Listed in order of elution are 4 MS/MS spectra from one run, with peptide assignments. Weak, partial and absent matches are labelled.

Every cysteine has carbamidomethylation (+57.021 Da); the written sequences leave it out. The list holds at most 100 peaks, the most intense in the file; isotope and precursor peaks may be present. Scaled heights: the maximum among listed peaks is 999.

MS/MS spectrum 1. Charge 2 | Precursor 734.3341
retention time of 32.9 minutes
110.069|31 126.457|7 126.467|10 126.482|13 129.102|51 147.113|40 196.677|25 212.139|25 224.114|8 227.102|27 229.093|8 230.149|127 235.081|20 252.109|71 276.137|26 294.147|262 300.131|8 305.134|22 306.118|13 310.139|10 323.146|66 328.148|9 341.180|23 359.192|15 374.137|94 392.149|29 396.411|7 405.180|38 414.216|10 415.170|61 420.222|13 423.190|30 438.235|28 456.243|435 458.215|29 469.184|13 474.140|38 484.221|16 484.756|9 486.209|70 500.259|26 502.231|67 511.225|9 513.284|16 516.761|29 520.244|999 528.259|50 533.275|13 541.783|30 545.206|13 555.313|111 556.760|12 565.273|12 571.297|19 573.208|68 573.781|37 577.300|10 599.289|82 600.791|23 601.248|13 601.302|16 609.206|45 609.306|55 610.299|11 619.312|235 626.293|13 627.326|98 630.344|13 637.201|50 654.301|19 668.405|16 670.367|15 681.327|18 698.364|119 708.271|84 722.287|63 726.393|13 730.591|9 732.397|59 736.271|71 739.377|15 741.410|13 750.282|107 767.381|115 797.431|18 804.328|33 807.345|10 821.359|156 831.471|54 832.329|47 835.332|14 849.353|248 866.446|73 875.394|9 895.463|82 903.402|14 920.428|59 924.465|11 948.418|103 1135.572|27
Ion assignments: no assignments
Candidate: no reliable match

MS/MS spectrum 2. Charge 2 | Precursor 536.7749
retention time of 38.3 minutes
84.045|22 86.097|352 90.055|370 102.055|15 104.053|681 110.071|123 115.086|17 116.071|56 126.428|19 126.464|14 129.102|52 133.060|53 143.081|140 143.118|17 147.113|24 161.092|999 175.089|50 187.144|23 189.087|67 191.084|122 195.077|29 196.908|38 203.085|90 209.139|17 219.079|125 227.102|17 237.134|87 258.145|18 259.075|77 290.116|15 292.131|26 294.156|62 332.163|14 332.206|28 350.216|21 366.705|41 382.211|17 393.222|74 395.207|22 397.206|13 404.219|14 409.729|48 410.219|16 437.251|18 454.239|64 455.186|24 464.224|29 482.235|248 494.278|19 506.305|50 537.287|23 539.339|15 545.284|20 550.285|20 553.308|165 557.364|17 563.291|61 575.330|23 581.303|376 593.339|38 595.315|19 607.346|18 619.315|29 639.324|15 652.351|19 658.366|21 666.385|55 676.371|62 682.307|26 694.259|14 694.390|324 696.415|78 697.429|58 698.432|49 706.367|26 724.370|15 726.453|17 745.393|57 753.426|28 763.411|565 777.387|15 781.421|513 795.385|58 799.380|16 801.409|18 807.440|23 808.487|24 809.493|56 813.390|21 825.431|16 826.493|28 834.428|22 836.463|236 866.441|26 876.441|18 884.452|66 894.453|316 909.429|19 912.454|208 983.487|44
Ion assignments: no assignments
Candidate: not identified

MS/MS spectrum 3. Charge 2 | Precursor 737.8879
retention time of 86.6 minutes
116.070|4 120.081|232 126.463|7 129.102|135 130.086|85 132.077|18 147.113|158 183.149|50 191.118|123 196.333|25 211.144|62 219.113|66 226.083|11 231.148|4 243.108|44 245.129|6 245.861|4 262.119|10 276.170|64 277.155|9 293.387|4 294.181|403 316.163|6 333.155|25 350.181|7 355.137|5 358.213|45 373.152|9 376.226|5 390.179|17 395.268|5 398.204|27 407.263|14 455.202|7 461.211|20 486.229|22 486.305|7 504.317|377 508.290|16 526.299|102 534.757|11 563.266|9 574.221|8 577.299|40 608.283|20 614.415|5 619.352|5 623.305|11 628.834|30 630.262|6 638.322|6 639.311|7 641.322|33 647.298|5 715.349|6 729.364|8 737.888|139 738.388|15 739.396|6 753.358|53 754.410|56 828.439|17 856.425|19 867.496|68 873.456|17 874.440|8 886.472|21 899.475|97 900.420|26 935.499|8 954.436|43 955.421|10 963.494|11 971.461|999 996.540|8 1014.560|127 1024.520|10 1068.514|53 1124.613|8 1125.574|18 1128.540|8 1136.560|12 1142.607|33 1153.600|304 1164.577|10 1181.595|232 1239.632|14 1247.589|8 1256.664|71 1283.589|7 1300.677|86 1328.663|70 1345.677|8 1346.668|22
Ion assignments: no assignments
Candidate: no peptide assigned

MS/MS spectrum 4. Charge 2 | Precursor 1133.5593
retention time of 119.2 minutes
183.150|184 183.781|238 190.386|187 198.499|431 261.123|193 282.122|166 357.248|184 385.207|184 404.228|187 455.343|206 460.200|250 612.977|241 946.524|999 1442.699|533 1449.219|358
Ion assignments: no assignments
Candidate: no reliable match

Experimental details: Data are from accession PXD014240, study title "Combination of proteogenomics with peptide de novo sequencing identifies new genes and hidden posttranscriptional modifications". The material is from Sordaria macrospora. Sample conditions: strain: R19027 (wild type); genotype: wild type; genome: PRJNA391581; material: mycelium; time: 7 days; medium: BMM liquid medium; method: trypsin digestion, pH 8. Enzymatic digestion was performed using trypsin.